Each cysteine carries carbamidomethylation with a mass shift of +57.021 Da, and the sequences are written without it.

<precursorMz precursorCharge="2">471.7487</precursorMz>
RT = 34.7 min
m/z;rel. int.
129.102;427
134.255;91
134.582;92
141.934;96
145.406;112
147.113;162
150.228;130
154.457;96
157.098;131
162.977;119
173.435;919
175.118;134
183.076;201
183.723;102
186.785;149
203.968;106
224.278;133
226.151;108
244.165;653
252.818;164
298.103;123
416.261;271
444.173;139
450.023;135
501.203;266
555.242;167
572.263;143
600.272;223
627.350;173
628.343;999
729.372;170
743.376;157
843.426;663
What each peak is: {"147.11": "y1", "244.17": "y2", "729.37": "y7", "843.43": "y9", "157.10": "b2", "600.27": "b7", "129.10": "a2"}
ID: VGGGEEAVPK (prob. 0.99)
Mods: none | Precursor mass error: +1.1 ppm | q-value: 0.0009 | Protein match: Fibronectin type III domain-containing protein 8 (Fndc8, Q9D2H8) | Protein positions: 8-17 | Observed mass: 941.483 Da | Order taken from the database: G4-A7

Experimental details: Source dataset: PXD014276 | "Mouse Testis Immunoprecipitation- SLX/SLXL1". The sample material stems from Mus musculus. Sample details: material: testis lysate; treatment: SLX/SLXL1 antibody immunoprecipitation. Cleavage enzyme: trypsin. Precursor fragmentation: HCD.